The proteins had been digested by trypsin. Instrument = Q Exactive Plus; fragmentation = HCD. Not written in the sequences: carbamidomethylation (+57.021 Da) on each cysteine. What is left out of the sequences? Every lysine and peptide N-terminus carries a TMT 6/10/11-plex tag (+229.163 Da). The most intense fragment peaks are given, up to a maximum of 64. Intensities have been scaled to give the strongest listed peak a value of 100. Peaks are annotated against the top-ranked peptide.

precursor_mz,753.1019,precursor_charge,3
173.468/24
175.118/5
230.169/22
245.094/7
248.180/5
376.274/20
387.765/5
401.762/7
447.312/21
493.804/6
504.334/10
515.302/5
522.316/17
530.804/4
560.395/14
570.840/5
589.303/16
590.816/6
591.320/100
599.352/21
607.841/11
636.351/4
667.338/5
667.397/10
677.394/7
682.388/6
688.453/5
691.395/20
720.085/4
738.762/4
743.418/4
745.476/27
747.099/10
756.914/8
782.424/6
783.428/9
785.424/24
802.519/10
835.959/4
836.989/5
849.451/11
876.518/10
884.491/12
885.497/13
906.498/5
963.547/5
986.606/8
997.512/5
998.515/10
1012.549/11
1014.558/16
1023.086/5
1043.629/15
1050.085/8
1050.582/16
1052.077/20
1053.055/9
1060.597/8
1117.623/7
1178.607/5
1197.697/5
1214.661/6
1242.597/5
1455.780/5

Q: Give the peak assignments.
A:
| m/z | ion |
|---|---|
| 376.27 | y1 +K |
| 447.31 | y2 +A |
| 560.40 | y3 +L |
| 688.45 | y4 +Q |
| 745.48 | y5 +G |
| 876.52 | y6 +M |
| 963.55 | y7 +S |
| 1060.60 | y8 +P |
| 530.80 | y8 2+ |
| 1117.62 | y9 +G |
| 607.84 | y10 2+ +P |
| 636.35 | y11 2+ +G |
| 1455.78 | y13 +PS |
| 802.52 | b3 +KNT |
| 401.76 | b3 2+ |
| 986.61 | b5 +PS |
| 493.80 | b5 2+ |
| 1043.63 | b6 +G |
| 522.32 | b6 2+ |
| 570.84 | b7 2+ +P |
| 1197.70 | b8 +G |
| 599.35 | b8 2+ |
| 691.40 | b10 2+ +PS |
| 756.91 | b11 2+ +M |
| 785.42 | b12 2+ +G |
| 849.45 | b13 2+ +Q |
| 682.39 | b10-H2O 2+ |
| 747.10 | parent-H2O 3+ |
| 230.17 | tag ion |

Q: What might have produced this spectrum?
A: KNTPSGPGPSMGQLAK
Estimated confidence: near certain, 99%
Looks chimeric with: EETPVVQPM(ox)SQDYGAK (3+), giving y3 504.33, b3 589.30, y4 667.40, y5 782.42, b6 884.49, y7 997.51, b7 1012.55